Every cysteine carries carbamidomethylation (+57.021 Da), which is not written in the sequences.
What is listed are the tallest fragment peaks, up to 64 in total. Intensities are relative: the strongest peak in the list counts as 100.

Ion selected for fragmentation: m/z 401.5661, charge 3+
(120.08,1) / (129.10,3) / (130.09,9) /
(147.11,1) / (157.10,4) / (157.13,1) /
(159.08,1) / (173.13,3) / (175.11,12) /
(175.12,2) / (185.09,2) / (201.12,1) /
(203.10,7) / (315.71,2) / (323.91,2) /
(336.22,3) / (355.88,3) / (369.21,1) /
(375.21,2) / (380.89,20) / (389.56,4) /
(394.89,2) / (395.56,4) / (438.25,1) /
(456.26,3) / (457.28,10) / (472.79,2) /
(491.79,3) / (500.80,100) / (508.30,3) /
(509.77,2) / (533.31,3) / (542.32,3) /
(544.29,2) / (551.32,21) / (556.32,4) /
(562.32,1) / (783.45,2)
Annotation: 175.12 [y1 +R] | 336.22 [y5^2] | 457.28 [y7^2 +IE] | 500.80 [y8^2 +S] | 551.32 [y9^2 +T] | 203.10 [b2 +TT] | 783.45 [y6-NH3] | 491.79 [y8-H2O^2] | 542.32 [y9-H2O^2] | 185.09 [b2-H2O] | 175.11 [a2] | 173.13 [int(SI-CO)] | 201.12 [int(SI)]
Leading candidate: TTSIENLRLR, 0.99
Modified residues: none
Elemental formula: C50H91N17O17
Cleavages seen: 5 of 9

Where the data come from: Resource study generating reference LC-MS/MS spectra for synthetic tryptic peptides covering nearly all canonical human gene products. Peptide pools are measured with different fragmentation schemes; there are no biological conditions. Sample details: run type: standard. Ions fragmented via HCD. No biological sample was used; the peptides were synthesised.